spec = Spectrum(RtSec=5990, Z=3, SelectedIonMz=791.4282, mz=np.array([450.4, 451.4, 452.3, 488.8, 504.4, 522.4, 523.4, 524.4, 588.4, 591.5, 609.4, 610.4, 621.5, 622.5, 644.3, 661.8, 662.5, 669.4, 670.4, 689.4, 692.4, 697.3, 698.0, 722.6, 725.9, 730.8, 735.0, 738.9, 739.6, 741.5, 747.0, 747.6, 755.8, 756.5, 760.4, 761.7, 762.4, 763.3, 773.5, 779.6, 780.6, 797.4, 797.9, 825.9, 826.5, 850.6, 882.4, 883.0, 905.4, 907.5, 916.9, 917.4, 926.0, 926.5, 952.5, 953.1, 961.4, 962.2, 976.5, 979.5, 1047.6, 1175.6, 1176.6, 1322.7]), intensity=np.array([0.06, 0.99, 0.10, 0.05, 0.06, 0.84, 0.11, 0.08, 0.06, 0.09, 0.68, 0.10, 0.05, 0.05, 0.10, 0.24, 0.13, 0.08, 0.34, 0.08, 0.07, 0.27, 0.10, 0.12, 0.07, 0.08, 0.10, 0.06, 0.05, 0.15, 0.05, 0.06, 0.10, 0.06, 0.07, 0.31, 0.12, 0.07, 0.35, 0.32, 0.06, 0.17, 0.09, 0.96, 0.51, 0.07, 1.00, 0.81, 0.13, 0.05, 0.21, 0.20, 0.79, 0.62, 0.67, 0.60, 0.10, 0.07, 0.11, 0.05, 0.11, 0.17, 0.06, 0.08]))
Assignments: y1 (451.4) | y1 isotope (452.3) | y2-18 (504.4) | y2 (522.4) | y2 isotope (523.4) | b8(2+) (588.4) | y3-18 (591.5) | y3 (609.4) | y3 isotope (610.4) | b9(2+) (661.8) | b10(2+) (697.3) | y4 (722.6) | b11(2+) (761.7) | y5 (779.6) | y5 isotope (780.6) | b12(2+) (797.4) | b13(2+) (825.9) | y6 (850.6) | b14(2+) (882.4) | b5 (905.4) | b15-18(2+) (916.9) | b15(2+) (926.0) | b16-18(2+) (952.5) | b6 (976.5) | y7 (979.5) | b7 (1047.6) | b8 (1175.6) | b8 isotope (1176.6) | b9 (1322.7)
Proposed peptide: [TMTpro]-EGWDIAAQFAEAGLSAK[TMTpro] (0.99)
Share of listed intensity explained: 61%; Cleavages seen: 12 of 16; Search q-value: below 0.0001; Protein: Putative sugar binding secreted protein (KY5_2940, A0A291Q8S2); Protein's organism: Streptomyces formicae; Observed mass: 2371.263 Da; Order not shown by the fragments: E1-I5

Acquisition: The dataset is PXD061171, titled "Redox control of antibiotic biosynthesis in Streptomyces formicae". Organism of origin: Streptomyces formicae. Sample conditions: material: whole-cell biomass; medium: SFM agar; time: 5 days growth. Cleavage enzyme: trypsin. Which instrument and fragmentation? Orbitrap Eclipse and CID. The fragment scans are low resolution (about ±0.5 m/z).